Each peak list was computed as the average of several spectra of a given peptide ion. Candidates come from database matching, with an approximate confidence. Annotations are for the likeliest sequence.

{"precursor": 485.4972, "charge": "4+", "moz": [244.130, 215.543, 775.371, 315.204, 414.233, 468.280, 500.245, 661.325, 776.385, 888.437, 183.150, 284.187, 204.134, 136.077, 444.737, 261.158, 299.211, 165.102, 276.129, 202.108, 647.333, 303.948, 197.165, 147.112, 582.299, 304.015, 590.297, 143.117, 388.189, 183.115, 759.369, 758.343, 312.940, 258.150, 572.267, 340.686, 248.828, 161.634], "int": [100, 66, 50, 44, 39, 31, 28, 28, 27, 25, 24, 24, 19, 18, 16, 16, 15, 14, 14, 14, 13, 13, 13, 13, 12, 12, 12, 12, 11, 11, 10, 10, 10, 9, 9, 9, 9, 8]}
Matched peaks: y1 147.112, y2 204.134, b5-H2O^2 258.150, b3 299.211, y7^2 388.189, y8^2 444.737, y9-NH3^2 500.245, y5-H2O 572.267, y10^2 582.299, y5 590.297, b7 647.333, y6 661.325, y7-NH3 758.343, b8-NH3 759.369, y7 775.371, b8 776.385, y8 888.437
Top candidate: KVAFSGGEFQLNADRDGK
Confidence: 99%
Also possible: none
Modified residues: none
Molecular formula: C84H131N25O28
Calculated mass: 1937.9595 Da
Source protein: Protein YdgA (ydgA, P77804)
Location: 170-187
Order not shown by the fragments: K1-A3, F4-G7, F9-Q10, D14-D16

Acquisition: Species: Escherichia coli. Fragmentation was done with HCD.